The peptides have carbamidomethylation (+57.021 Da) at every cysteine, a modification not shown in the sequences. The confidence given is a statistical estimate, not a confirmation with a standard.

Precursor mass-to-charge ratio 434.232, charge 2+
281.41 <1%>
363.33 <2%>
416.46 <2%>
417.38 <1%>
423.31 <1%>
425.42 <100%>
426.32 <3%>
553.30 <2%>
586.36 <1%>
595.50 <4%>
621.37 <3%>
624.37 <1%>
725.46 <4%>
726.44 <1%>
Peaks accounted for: 725.46 (y7); 425.42 (p-H2O^2); 726.44 (y7 iso1)
Hits:
- AATAYSVGK (prob. 90%)
Mods: none | Monoisotopic mass: 866.4498 Da | Intensity explained: 83% | Bond coverage: 1 of 8 | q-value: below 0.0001 | Measured neutral mass: 866.449 Da | Stretches of unproven order: T3-K9

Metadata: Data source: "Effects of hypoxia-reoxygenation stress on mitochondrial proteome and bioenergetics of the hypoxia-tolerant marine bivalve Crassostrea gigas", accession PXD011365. Source species: Magallana gigas. The sample: material: gill mitochondria; extract: phosphoprotein-enriched mitochondrial proteins. Digestion enzyme: trypsin. Fragment m/z values are accurate only to about 0.5.